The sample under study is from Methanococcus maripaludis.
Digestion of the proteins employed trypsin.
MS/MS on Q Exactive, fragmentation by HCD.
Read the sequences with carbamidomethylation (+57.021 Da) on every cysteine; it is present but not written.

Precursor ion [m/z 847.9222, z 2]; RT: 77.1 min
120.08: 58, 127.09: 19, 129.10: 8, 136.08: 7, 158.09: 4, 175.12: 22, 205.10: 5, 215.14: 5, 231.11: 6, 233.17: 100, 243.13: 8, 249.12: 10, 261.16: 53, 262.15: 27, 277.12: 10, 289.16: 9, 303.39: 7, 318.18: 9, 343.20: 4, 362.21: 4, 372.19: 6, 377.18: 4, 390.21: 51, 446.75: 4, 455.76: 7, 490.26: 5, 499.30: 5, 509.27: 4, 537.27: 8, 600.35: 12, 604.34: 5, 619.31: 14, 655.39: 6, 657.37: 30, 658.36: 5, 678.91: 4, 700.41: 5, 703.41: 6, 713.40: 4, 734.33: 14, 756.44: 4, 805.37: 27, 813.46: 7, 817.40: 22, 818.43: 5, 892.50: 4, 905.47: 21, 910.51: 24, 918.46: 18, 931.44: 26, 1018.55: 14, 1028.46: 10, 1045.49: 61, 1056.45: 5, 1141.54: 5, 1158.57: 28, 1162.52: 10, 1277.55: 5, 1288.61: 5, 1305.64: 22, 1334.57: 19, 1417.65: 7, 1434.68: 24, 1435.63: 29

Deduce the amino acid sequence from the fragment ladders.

Precursor at m/z 847.9222 and 2+, hence neutral mass 1693.830 Da.

Reading the y ions from the C-terminus, with water plus a proton (19.018) as the start:
y1 175.12: +156.10 = R
y2 289.16: +114.04 = N
y? 600.35: +311.19 = residues left unassigned
y? 657.37: +57.02 = G
y? 817.40: +160.03 = C(+57.02)
y? 931.44: +114.04 = N
y? 1045.49: +114.05 = N
y? 1158.57: +113.08 = L/I
y? 1434.68: +276.11 = a gap that fits E + F (order open)
Taking the last y ion from MH+ leaves 260.16 = a gap that fits F + L/I (order open)

b ions: N-terminus first, starting mass one proton (1.007):
b2 261.16: +260.15 = a gap that fits F + L/I (order open)
b3 390.21: +129.05 = E
b4 537.27: +147.06 = F
b? 1305.64: +768.37 = residues left unassigned
Taking water and the last b ion from MH+ leaves 371.19 = residues left unassigned

b 1305.64 plus y 600.35 differs from the neutral mass plus two protons by 210.15 = a gap that fits L/I + P (order open)
b 1305.64 plus y 289.16 differs from the neutral mass plus two protons by 101.04 = T

What the steps support is [260.15]EFLNNCG[210.15]TNR; they leave the rest open. I and L are not distinguished.

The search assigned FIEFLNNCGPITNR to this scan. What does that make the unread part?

FI weighs 260.152, for the gap of 260.15.
PI weighs 210.137, for the gap of 210.15.
Its calculated mass is 1693.825 Da, and the precursor gives 1693.830.

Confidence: 0.99
Fragment assignments:
mz,ion
120.08,Imm-F
158.09,y1-NH3
175.12,y1
215.14,int IT
233.17,a2
243.13,int IE
249.12,int EF-CO
261.16,b2
277.12,int EF
289.16,y2
362.21,a3
372.19,b3-H2O
390.21,b3
509.27,a4
537.27,b4
600.35,y5
657.37,y6
817.40,y7
931.44,y8
1028.46,y9-NH3
1045.49,y9
1141.54,y10-NH3
1158.57,y10
1288.61,b11-NH3
1305.64,b11
1417.65,y12-NH3
1434.68,y12
Likely co-fragmented peptide: IFTGDDELADELDSR [z=2] - y2 262.15, y3 377.18, y4 490.26, y5 619.31, y6 734.33, y7 805.37, y8 918.46, y10 1162.52, y11 1277.55, y12 1334.57, y13 1435.63